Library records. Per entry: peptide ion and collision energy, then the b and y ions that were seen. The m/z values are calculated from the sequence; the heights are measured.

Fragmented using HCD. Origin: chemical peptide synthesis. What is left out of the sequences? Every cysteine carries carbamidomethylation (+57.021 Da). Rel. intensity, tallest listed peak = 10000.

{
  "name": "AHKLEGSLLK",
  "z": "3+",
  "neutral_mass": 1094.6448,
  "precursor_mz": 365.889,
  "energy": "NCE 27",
  "mz": [836.4625, 759.4611, 723.3784, 517.3344, 512.8111, 460.3130, 450.2823, 444.2816, 418.7349, 260.1969, 209.1033, 147.1128],
  "intensity": [1959, 1464, 1186, 2703, 3906, 1075, 1066, 1263, 1608, 2274, 2734, 10000],
  "assignment": ["b8", "y7", "b7", "y5", "y9^2", "y4", "b4", "y8^2", "b8^2", "y2", "b2", "y1"]
}

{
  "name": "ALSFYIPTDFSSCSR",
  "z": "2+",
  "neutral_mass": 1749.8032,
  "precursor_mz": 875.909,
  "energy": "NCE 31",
  "mz": [1566.6893, 1479.6573, 1332.5889, 1169.5255, 1056.4415, 959.3887, 858.3411, 743.3141, 695.3763, 596.2457, 585.2664, 582.2922, 528.7244, 509.2137, 480.1980, 422.1816, 419.2289, 272.1605, 262.1510, 185.1284, 175.1190],
  "intensity": [184, 138, 860, 1506, 10000, 269, 242, 1313, 88, 215, 94, 657, 374, 103, 16, 50, 257, 440, 66, 450, 105],
  "assignment": ["y13", "y12", "y11", "y10", "y9", "y8", "y7", "y6", "b6", "y5", "y10^2", "b5", "y9^2", "y4", "y8^2", "y3", "b4", "b3", "y2", "b2", "y1"]
}

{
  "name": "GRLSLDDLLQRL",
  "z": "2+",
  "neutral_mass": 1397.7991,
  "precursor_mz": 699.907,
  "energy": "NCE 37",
  "mz": [1185.6837, 1111.6106, 1072.5997, 985.5677, 983.5520, 872.4836, 870.4680, 671.3961, 642.4297, 642.3569, 634.3595, 556.3090, 529.3456, 527.3300, 492.2797, 435.7376, 416.2616, 414.2459, 327.2139, 288.2030, 214.1299, 132.1019],
  "intensity": [3982, 1930, 6870, 2426, 5063, 5195, 6587, 495, 10000, 6362, 4412, 137, 6191, 981, 402, 342, 2057, 653, 630, 1544, 3845, 536],
  "assignment": ["y10", "b10", "y9", "y8", "b9", "y7", "b8", "y11^2", "y5", "b6", "b11^2", "b10^2", "y4", "b5", "b9^2", "b8^2", "y3", "b4", "b3", "y2", "b2", "y1"]
}

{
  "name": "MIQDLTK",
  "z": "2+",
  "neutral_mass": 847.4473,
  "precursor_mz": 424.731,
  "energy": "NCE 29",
  "mz": [717.4141, 702.3491, 604.3301, 488.2173, 476.2715, 361.2445, 359.2107, 248.1605, 245.1318, 147.1128],
  "intensity": [5986, 419, 10000, 178, 2052, 1980, 458, 1943, 1482, 1516],
  "assignment": ["y6", "b6", "y5", "b4", "y4", "y3", "y6^2", "y2", "b2", "y1"]
}

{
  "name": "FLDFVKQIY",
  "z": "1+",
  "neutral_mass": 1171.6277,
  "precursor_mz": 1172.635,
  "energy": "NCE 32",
  "mz": [991.5612, 878.4771, 750.4185, 650.3872, 622.3235, 551.3188, 523.2551, 423.2238, 376.1867, 261.1598, 182.0812],
  "intensity": [1175, 4087, 431, 330, 1541, 2209, 2996, 232, 10000, 1954, 477],
  "assignment": ["b8", "b7", "b6", "y5", "b5", "y4", "b4", "y3", "b3", "b2", "y1"]
}

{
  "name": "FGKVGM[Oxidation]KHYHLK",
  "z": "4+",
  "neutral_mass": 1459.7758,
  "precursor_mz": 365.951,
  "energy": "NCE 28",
  "mz": [825.4730, 697.3780, 564.8028, 560.3191, 515.2686, 486.7578, 438.5764, 419.5692, 413.2401, 401.2027, 397.2558, 376.8709, 349.1927, 333.1921, 280.6632, 260.1969, 205.0972, 199.1315, 147.1128],
  "intensity": [251, 872, 5151, 1373, 2622, 427, 10000, 683, 646, 241, 956, 199, 1245, 338, 499, 1203, 201, 187, 4363],
  "assignment": ["y6", "y5", "y9^2", "y4", "y8^2", "y7^2", "y11^3", "y10^3", "y6^2", "b10^3", "y3", "y9^3", "y5^2", "b3", "y4^2", "y2", "b2", "y3^2", "y1"]
}

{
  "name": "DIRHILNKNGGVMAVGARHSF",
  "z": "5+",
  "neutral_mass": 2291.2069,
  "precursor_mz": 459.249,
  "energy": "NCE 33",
  "mz": [975.4829, 862.4894, 844.4424, 773.4053, 760.4117, 748.4464, 674.3369, 659.3729, 635.3624, 635.0196, 617.3154, 609.8387, 559.3069, 553.2912, 552.8173, 522.2783, 515.5966, 495.7958, 488.2451, 483.5979, 439.9177, 431.7483, 422.7249, 406.8949, 390.1772, 387.8878, 387.2063, 385.2194, 374.7269, 368.8806, 337.6721, 318.1848, 309.1613, 261.6428, 253.1183, 229.1183, 166.0863],
  "intensity": [385, 804, 1713, 2404, 524, 968, 7393, 2009, 2534, 403, 964, 1204, 933, 654, 602, 6465, 278, 1849, 2771, 296, 426, 1147, 2273, 362, 446, 341, 1801, 2246, 839, 427, 1322, 1111, 188, 1573, 1829, 693, 10000],
  "assignment": ["y9", "b7", "y8", "y7", "b14^2", "b6", "y6", "b12^2", "b5", "b18^3", "y5", "b11^2", "b16^3", "y16^3", "b9^2", "b4", "y15^3", "b8^2", "y9^2", "b13^3", "b12^3", "b7^2", "y8^2", "b11^3", "y3", "b10^3", "y7^2", "b3", "b6^2", "b9^3", "y6^2", "b5^2", "y5^2", "b4^2", "y2", "b2", "y1"]
}

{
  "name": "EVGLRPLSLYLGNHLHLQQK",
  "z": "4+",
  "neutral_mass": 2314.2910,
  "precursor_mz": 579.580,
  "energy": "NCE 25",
  "mz": [965.5778, 880.9940, 852.4938, 832.4676, 775.9255, 766.4570, 765.4617, 732.4095, 696.4006, 677.3934, 675.8675, 653.3729, 594.3358, 587.6650, 564.8242, 555.3250, 537.7938, 517.6194, 517.2877, 516.3140, 509.2831, 488.6088, 483.2926, 452.2616, 450.9141, 426.7505, 403.2299, 383.7321, 383.2345, 327.1901, 326.6925, 278.1661, 275.1714, 229.1183, 147.1128],
  "intensity": [541, 1051, 1143, 1171, 8359, 636, 1223, 2710, 871, 898, 7710, 531, 4265, 6411, 880, 10000, 4158, 1174, 225, 806, 222, 701, 342, 515, 596, 1079, 313, 221, 522, 1613, 4368, 240, 168, 211, 746],
  "assignment": ["b9", "y15^2", "b8", "y14^2", "y13^2", "y6", "b7", "y12^2", "y18^3", "y17^3", "y11^2", "y5", "y10^2", "y15^3", "b10^2", "b5", "y9^2", "y13^3", "b14^3", "y4", "y8^2", "y12^3", "b9^2", "y7^2", "y11^3", "b8^2", "y3", "y6^2", "b7^2", "y5^2", "b6^2", "b5^2", "y2", "b2", "y1"]
}

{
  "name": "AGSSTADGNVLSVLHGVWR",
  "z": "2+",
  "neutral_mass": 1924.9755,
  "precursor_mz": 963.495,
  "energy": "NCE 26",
  "mz": [1751.8711, 1565.7919, 1522.8125, 1451.7754, 1409.7019, 1336.7484, 1279.7269, 1165.6841, 1066.6156, 973.4585, 953.5316, 927.9765, 899.4658, 866.4995, 860.3745, 855.9497, 812.4337, 767.4311, 761.9099, 761.3060, 726.3913, 668.8779, 654.3470, 590.2416, 517.2881, 475.2147, 460.2667, 361.1983, 175.1190],
  "intensity": [536, 2031, 2437, 3831, 4026, 5679, 1343, 3357, 10000, 1665, 9697, 759, 1742, 2566, 2834, 1967, 3040, 5503, 1735, 778, 779, 2069, 6758, 3333, 6816, 485, 816, 2935, 1953],
  "assignment": ["b18", "b17", "y14", "y13", "b15", "y12", "y11", "y10", "y9", "b11", "y8", "y18^2", "y17^2", "y7", "b10", "y16^2", "y15^2", "y6", "y14^2", "b9", "y13^2", "y12^2", "y5", "b7", "y4", "b6", "y3", "y2", "y1"]
}

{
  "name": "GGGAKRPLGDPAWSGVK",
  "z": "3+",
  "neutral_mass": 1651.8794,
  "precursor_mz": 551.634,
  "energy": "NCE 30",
  "mz": [916.4523, 909.4901, 769.9255, 753.8942, 744.4039, 705.8962, 704.3600, 647.3511, 641.8488, 632.3333, 539.2936, 515.2719, 458.7298, 455.2487, 372.7056, 264.1561, 243.1088, 172.0717, 147.1128, 115.0502],
  "intensity": [1085, 1262, 778, 1276, 5015, 2340, 2269, 561, 1044, 1248, 1233, 764, 779, 10000, 1641, 434, 647, 861, 3855, 354],
  "assignment": ["y9", "b10", "y15^2", "b16^2", "y7", "y13^2", "b15^2", "y6", "y12^2", "b13^2", "b12^2", "y10^2", "y9^2", "b10^2", "y7^2", "b6^2", "b4", "b3", "y1", "b2"]
}

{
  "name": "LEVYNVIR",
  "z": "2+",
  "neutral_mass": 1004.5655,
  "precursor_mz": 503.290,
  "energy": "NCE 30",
  "mz": [892.4887, 831.4611, 763.4461, 718.3770, 664.3777, 505.2657, 501.3144, 387.2714, 382.2267, 342.2024, 332.6925, 288.2030, 243.1339, 175.1190],
  "intensity": [2108, 158, 10000, 101, 5439, 98, 2357, 485, 409, 974, 159, 731, 7969, 789],
  "assignment": ["y7", "b7", "y6", "b6", "y5", "b4", "y4", "y3", "y6^2", "b3", "y5^2", "y2", "b2", "y1"]
}